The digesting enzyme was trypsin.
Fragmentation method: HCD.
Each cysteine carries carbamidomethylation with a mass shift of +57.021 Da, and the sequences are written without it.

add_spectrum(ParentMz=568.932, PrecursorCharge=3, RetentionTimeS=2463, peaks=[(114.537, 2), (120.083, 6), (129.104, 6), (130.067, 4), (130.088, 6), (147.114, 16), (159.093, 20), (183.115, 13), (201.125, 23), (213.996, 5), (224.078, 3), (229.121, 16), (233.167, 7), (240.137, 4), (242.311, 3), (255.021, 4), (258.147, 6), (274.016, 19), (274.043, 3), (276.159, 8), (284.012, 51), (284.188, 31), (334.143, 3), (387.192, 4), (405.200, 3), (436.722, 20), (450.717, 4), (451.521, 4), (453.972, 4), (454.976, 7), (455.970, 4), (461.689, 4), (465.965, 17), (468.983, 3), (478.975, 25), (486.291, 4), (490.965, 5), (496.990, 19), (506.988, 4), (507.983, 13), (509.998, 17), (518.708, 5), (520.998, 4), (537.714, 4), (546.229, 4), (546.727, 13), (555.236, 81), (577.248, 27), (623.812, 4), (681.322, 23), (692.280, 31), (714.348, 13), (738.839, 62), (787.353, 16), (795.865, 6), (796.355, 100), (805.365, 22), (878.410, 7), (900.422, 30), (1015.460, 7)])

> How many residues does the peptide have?
It has 14 residues.

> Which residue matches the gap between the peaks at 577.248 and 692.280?
The spacing comes out at 115.032. That corresponds to asparagine (N) with deamidation, residue mass 115.027.

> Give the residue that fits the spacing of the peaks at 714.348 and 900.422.
The interval measures 186.074 and matches tryptophan (W), residue mass 186.079.

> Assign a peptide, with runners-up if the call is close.
  LDDDRVWLN[Deamidated]GDEEK	firm

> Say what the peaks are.
mz,ion
129.10,y1-H2O
130.07,y2-NH3(2+)
130.09,y1-NH3
147.11,y1
159.09,imm. W
201.13,a2
229.12,b2
258.15,y2-H2O
276.16,y2
387.19,y3-H2O
405.20,y3
450.72,b7(2+)
577.25,y5
623.81,y10(2+)
681.32,y11(2+)
692.28,y6
714.35,b6
738.84,y12(2+)
787.35,y7-H2O
796.36,y13(2+)
805.37,y7
900.42,b7

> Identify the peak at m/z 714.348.
m/z 714.348 is b6: the first 6 residues (LDDDRV), charge 1+.

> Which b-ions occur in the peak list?
b2, b6 and b7.

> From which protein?
Tigger transposable element-derived protein 7 (TIGD7, Q6NT04), residues 434 to 447.